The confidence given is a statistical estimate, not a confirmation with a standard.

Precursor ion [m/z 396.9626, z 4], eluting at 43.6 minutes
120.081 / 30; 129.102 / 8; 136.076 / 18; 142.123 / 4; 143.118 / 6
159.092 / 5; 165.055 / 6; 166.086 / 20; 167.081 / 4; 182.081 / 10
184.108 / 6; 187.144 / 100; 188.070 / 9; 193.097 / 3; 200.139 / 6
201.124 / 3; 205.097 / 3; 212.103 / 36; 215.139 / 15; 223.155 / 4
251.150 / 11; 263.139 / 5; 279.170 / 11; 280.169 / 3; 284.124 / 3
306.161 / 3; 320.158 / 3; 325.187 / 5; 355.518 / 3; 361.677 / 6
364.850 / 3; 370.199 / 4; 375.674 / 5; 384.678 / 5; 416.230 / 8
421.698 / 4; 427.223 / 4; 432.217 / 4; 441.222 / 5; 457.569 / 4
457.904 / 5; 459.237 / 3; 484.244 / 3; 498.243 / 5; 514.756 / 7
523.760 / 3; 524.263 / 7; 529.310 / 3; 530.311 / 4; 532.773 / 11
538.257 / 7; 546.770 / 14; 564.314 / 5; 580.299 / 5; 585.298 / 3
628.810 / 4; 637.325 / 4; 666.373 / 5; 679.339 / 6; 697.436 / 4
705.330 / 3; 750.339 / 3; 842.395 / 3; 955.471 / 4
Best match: TLPNIENHHLHLF
ID confidence: confident, 99%
Mods: none
Molecular formula: C73H109N21O19
Calculated mass: 1583.8209 Da
Bonds covered: 10 of 12
Source protein: Activating signal cointegrator 1 complex subunit 3 (ASCC3, Q8N3C0)
Protein positions: 1963-1975
Taxon: Homo sapiens
Neutral mass: 1583.821 Da
Order not fixed by the main ion series: T1-L2, N7-H8
Identified fragments: 120.081 = immonium F, 166.086 = y(1), 184.108 = int PN-CO, 187.144 = a(2), 212.103 = int PN, 215.139 = b(2), 223.155 = int HL-CO, 251.150 = int HL, 279.170 = y(2), 325.187 = int LPN, 416.230 = y(3), 457.569 = y(11)+++, 457.904 = y(11)+++ isotope, 459.237 = y(7)++, 514.756 = y(8)-H2O++, 523.760 = y(8)++, 529.310 = y(4), 580.299 = y(9)++, 585.298 = b(10)++, 628.810 = y(10)-NH3++, 637.325 = y(10)++, 666.373 = y(5), 705.330 = int PNIENH

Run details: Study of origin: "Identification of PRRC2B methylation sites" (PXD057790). Species: Homo sapiens. Experimental condition: strain: HEK 293T; extract: chymotrypsin digest. The sample was digested using chymotrypsin. How were the spectra acquired? On Q Exactive, using HCD.